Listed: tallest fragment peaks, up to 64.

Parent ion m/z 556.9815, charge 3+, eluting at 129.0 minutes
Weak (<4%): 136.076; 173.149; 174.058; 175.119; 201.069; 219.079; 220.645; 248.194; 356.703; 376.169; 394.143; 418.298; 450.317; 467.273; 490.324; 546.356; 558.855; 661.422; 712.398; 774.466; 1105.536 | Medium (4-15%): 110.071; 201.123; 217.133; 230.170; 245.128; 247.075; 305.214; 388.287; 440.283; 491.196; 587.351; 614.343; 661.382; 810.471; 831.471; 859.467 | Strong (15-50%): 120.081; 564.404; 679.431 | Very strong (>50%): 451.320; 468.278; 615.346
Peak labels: y1 +K[+304.2071] = 451.32, y2 +L = 564.40, y3 +D = 679.43, y4 +M = 810.47, b1 +[+304.2071]-Y = 468.28, b2 +F = 615.35, b3 +P = 712.40, b4 +F = 859.47, b6 +MD = 1105.54, y3-H2O = 661.42, a1 = 440.28, a2 = 587.35, a4 = 831.47, FP-CO internal = 217.13, MD-CO internal = 219.08, FP internal = 245.13, MD internal = 247.08, PFM internal = 376.17, FMD internal = 394.14, PFMD internal = 491.20, F immonium = 120.08, Y immonium = 136.08, cleaved tag = 305.21
Proposed peptide: [+304.2071]-YFPFMDLK[+304.2071], probability 0.99
PTMs: a TMTpro tag on the N-terminus and a TMTpro tag on K8 | Molecular formula: C69[13C]14H123N11[15N]4O18S | Calculated monoisotopic mass: 1667.9242 Da | Error: -0.9 ppm | Share of listed intensity explained: 85% | Bonds covered: 7 of 7 | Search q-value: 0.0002 | Protein: Nuclear pore membrane glycoprotein 210 (NUP210, Q8TEM1) | Location: 1013-1020 | Taxon: Homo sapiens | Order not fixed by the main ion series: none

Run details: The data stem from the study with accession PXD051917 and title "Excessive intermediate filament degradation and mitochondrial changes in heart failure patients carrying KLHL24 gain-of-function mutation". The sample is from Homo sapiens. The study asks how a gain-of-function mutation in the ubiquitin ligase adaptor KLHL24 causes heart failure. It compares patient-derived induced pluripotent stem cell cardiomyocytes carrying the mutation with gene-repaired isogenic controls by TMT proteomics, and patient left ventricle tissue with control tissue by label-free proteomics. The proteins had been digested by trypsin. Mass spectrometer Orbitrap Exploris 480, fragmentation HCD.